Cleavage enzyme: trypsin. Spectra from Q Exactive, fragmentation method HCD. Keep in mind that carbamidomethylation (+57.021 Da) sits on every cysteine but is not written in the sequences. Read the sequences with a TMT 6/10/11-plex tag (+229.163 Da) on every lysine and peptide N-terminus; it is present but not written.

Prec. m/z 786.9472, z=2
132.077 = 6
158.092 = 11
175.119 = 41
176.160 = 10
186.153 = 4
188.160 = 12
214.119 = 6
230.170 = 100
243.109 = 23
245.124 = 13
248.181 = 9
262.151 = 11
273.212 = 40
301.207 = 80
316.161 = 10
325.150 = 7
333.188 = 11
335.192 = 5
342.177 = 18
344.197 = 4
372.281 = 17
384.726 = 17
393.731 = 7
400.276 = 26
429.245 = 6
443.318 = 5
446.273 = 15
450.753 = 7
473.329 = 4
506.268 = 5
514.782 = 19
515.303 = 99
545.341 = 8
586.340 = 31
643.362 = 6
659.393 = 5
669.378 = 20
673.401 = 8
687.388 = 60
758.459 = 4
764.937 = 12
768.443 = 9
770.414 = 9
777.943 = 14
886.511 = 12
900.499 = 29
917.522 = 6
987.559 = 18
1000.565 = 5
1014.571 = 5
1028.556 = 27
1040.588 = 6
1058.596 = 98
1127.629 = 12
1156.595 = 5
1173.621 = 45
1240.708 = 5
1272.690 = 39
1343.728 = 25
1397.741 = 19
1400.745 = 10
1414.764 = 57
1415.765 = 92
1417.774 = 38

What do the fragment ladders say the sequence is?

From precursor m/z 786.9472 and charge 2+, the neutral mass comes to 1571.880 Da.

Take water plus a proton (19.018) as the start and read the y series from the C-terminus:
y1 175.119: +156.101 = R
y2 262.151: +87.032 = S
y3 333.188: +71.037 = A
y4 446.273: +113.085 = L/I
y5 545.341: +99.068 = V
y6 673.401: +128.060 = Q
y8 886.511: +213.110 = a gap that may be G + R, or N + V (this step gives no order)
y9 987.559: +101.048 = T
y10 1058.596: +71.037 = A
y11 1173.621: +115.025 = D
y12 1272.690: +99.069 = V
Taking the last y ion from MH+ leaves 300.20 = A with the terminal +229.16

b ions: N-terminus first, starting mass one proton (1.007):
b1 301.207: +300.200 = A with the terminal +229.16
b2 400.276: +99.069 = V
b3 515.303: +115.027 = D
b4 586.340: +71.037 = A
b5 687.388: +101.048 = T
b7 900.499: +213.111 = a gap that may be G + R, or N + V (this step gives no order)
b8 1028.556: +128.057 = Q
b9 1127.629: +99.073 = V
b10 1240.708: +113.079 = L/I
The whole peptide (MH+ - H2O) lies 314.17 above the last b ion, matching an unresolved gap

What the steps support is AVDAT{213.111}QVLASR; they leave the rest open. Leu and Ile weigh the same, so both are written L.

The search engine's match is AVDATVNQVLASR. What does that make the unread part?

213.111 Da is VN, whose residues add up to 213.111.
Whole peptide: calculated 1571.883 Da, measured 1571.880.

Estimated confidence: secure
Fragment ions: 158.092 (y1-NH3) | 175.119 (y1) | 214.119 (VN internal) | 230.170 (cleaved tag) | 243.109 (NQ internal) | 245.124 (y2-NH3) | 262.151 (y2) | 273.212 (a1) | 301.207 (b1) | 316.161 (y3-NH3) | 333.188 (y3) | 342.177 (VNQ internal) | 372.281 (a2) | 400.276 (b2) | 429.245 (y4-NH3) | 446.273 (y4) | 515.303 (b3) | 545.341 (y5) | 586.340 (b4) | 659.393 (a5) | 669.378 (b5-H2O) | 673.401 (y6) | 687.388 (b5) | 768.443 (b6-H2O) | 770.414 (y7-NH3) | 777.943 (parent-H2O++) | 886.511 (y8) | 900.499 (b7) | 987.559 (y9) | 1000.565 (a8) | 1028.556 (b8) | 1040.588 (y10-H2O) | 1058.596 (y10) | 1127.629 (b9) | 1156.595 (y11-NH3) | 1173.621 (y11) | 1240.708 (b10) | 1272.690 (y12)